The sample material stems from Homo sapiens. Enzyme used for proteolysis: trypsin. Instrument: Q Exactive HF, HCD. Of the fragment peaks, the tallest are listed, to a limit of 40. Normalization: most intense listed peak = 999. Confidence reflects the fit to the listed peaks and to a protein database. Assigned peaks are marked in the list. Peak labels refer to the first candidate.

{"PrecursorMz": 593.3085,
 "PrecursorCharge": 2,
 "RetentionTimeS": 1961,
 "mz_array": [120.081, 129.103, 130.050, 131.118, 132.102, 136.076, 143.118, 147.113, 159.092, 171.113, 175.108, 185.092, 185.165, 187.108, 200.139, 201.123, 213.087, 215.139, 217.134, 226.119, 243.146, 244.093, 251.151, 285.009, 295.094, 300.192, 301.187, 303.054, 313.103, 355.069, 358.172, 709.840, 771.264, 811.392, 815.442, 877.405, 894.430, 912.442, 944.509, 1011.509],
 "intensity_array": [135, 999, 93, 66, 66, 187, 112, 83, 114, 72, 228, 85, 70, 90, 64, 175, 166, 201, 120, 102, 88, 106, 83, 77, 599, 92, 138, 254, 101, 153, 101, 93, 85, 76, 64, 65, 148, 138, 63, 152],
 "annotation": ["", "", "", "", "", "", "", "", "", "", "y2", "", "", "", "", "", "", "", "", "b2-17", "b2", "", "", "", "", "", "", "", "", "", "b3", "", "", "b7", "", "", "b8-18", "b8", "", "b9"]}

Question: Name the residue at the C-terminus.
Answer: G, that is, glycine.

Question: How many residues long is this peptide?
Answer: 11 amino acid residues.

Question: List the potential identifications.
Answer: NKDPLNETVVG
Confidence: 99%

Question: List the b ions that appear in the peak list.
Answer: b2, b3, b7, b8 and b9.